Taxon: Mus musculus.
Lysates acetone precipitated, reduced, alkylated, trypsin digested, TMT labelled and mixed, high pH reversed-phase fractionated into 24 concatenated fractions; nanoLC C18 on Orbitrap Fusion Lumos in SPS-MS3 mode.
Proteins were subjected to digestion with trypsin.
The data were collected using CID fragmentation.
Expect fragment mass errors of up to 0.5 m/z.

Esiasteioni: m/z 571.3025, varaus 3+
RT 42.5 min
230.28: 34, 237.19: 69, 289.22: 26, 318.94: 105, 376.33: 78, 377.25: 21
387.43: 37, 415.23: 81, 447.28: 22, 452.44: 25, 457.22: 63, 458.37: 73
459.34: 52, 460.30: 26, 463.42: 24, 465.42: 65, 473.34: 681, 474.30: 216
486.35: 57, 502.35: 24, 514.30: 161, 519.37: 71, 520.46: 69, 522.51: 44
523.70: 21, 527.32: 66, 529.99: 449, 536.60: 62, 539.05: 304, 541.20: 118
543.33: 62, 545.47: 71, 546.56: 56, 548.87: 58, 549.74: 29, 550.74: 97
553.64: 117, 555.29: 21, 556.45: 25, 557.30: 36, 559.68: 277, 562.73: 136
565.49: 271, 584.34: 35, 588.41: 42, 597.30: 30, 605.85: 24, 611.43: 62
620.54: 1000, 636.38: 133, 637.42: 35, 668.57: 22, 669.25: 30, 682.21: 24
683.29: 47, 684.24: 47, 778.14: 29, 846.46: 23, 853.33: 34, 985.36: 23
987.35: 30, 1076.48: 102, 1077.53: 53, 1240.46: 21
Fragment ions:
m/z 376.33: y1
m/z 473.34: y2
m/z 636.38: y3
m/z 318.94: y3++
m/z 543.33: b3
m/z 846.46: b6
m/z 1076.48: b8
m/z 539.05: b8++
m/z 620.54: b9++
m/z 529.99: b8-H2O++
m/z 565.49: precursor-H2O+++
m/z 377.25: y1 iso1
m/z 637.42: y3 iso1
m/z 1077.53: b8 iso1
Shortlist:
1. (+229.16)-AQNDSTTEYPK(+229.16) (0.98)
Modifications: a TMT 6/10/11-plex tag on the N-terminus and a TMT 6/10/11-plex tag on K11
Formula: C68[13C]8H120N16[15N]2O26
Error: +1.5 ppm
Bond coverage: 5 of 10
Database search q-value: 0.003
Species: Mus musculus